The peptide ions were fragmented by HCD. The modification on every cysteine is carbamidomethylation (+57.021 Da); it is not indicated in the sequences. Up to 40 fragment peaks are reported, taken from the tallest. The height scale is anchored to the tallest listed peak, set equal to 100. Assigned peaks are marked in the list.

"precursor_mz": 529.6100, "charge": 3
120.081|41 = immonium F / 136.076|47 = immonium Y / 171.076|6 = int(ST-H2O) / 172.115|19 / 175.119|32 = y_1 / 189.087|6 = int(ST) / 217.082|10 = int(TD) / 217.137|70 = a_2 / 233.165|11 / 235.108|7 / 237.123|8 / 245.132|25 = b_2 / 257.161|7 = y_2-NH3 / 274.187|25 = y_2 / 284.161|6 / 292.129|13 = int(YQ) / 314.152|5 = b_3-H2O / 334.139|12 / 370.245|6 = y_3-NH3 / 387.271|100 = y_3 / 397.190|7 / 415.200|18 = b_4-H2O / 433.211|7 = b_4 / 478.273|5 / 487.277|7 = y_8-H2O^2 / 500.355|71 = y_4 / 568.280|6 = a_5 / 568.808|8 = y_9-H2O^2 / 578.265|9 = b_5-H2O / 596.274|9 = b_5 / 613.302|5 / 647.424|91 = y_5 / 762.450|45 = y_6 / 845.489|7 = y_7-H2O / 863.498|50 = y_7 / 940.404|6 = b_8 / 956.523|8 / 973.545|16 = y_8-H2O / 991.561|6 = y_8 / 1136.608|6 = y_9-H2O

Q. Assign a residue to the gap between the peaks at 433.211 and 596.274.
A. gap=163.063; residue=tyrosine (Y); residue mass=163.063

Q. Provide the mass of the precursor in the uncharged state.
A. Mass (neutral) 1585.808 Da, computed as (m/z − 1.00728) × 3.

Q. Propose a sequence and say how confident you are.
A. MLSTYQTDFILVR - 0.90